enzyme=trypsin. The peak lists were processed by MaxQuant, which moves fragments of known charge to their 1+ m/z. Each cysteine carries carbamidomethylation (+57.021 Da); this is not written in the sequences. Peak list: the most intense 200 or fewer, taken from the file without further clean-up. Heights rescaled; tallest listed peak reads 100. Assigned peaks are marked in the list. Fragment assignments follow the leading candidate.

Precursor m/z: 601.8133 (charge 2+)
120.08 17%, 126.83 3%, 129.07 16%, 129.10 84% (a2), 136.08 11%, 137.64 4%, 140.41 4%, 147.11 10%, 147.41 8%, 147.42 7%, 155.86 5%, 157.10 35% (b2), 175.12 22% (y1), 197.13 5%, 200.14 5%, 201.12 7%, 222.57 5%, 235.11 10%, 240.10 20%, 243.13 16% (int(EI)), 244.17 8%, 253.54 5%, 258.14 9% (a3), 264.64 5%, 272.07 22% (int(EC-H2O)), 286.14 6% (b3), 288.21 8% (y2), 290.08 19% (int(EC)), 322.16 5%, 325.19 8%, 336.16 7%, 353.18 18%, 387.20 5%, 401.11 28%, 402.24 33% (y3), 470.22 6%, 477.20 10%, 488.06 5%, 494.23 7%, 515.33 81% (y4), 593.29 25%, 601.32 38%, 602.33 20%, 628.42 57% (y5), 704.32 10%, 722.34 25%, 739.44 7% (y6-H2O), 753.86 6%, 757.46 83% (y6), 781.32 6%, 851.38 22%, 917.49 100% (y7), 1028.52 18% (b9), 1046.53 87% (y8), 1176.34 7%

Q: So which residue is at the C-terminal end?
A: That is arginine (R).

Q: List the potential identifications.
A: GVECEIINLR
Assignment confidence: 0.99

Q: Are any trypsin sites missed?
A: Count: 0.

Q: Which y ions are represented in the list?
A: y1, y2, y3, y4, y5, y6, y7 and y8.

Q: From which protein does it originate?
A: Pyruvate dehydrogenase E1 component subunit beta (LOC113496524, A0A7E5VTA1, Trichoplusia ni), residues 260 to 269.

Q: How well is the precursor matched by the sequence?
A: Error -0.4 ppm vs. calculated m/z 601.8135.